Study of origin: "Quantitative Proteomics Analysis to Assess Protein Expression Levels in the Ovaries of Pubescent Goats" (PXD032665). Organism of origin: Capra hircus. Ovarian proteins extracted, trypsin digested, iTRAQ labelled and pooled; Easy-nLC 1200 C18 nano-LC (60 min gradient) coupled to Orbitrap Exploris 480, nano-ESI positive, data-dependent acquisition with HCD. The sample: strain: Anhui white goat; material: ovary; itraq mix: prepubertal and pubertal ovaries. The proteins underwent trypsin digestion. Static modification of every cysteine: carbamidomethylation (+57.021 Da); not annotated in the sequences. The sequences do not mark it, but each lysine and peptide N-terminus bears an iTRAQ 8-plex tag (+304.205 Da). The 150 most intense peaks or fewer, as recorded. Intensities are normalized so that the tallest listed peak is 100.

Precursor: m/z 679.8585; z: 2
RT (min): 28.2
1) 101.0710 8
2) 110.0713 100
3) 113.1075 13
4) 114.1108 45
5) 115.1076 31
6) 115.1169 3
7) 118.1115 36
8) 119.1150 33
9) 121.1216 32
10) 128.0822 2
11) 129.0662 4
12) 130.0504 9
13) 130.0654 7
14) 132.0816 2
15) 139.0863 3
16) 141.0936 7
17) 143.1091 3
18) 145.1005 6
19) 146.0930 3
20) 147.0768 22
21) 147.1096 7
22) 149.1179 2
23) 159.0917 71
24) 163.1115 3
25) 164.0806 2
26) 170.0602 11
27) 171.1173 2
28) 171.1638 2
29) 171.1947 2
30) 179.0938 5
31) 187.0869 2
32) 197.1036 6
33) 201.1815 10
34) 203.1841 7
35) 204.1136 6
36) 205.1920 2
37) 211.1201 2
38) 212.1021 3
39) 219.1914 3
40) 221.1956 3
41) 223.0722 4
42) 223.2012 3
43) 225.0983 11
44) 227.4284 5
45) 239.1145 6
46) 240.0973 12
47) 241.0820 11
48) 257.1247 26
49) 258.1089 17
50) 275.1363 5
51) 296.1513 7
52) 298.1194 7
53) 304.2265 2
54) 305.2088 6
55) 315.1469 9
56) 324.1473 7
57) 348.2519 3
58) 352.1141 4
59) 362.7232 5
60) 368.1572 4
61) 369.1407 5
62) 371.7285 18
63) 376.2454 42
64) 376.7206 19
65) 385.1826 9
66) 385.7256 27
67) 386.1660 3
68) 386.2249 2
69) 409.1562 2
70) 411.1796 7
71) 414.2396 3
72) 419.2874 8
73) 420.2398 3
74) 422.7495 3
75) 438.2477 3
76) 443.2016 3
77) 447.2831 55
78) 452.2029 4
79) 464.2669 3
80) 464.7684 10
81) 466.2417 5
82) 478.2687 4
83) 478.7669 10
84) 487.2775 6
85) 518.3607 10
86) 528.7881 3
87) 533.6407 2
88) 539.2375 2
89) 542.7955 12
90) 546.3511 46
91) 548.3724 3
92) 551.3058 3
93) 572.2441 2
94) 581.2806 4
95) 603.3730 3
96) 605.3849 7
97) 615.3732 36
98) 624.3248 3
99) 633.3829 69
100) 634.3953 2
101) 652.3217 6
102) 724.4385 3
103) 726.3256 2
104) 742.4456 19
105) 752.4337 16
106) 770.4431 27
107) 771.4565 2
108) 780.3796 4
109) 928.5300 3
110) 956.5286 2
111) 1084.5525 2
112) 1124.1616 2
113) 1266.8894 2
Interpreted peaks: 147.0768 [y1 +Q]; 275.1363 [y2 +Q]; 726.3256 [y5 +HWQ]; 376.2454 [b1 +A]; 447.2831 [b2 +A]; 546.3511 [b3 +V]; 633.3829 [b4 +S]; 770.4431 [b5 +H]; 385.7256 [b5^2]; 956.5286 [b6 +W]; 478.7669 [b6^2]; 542.7955 [b7^2 +Q]; 129.0662 [y1-18]; 130.0504 [y1-17]; 257.1247 [y2-18]; 258.1089 [y2-17]; 385.1826 [y3-18]; 386.1660 [y3-17]; 572.2441 [y4-17]; 615.3732 [b4-18]; 752.4337 [b5-18]; 376.7206 [b5-18^2]; 348.2519 [a1]; 419.2874 [a2]; 518.3607 [a3]; 742.4456 [a5]; 928.5300 [a6]; 197.1036 [int. SH-28]; 225.0983 [int. SH]; 296.1513 [int. HW-28]; 315.1469 [int. WQ]; 324.1473 [int. HW]; 443.2016 [int. WQQ]; 452.2029 [int. HWQ]; 539.2375 [int. SHWQ]; 101.0710 [Imm-Q]; 110.0713 [Imm-H]; 159.0917 [Imm-W]; 305.2088 [cleaved tag]; 113.1075 [reporter]; 114.1108 [reporter]; 115.1076 [reporter]; 115.1169 [reporter]; 118.1115 [reporter]; 119.1150 [reporter]; 121.1216 [reporter]; 386.2249 [b5^2+i]
Sequence: AAVSHWQQQ
Confidence: confident
Elemental formula: C53[13C]7H91N18[15N]O17; Monoisotopic mass: 1357.7046 Da; Intensity explained: 76%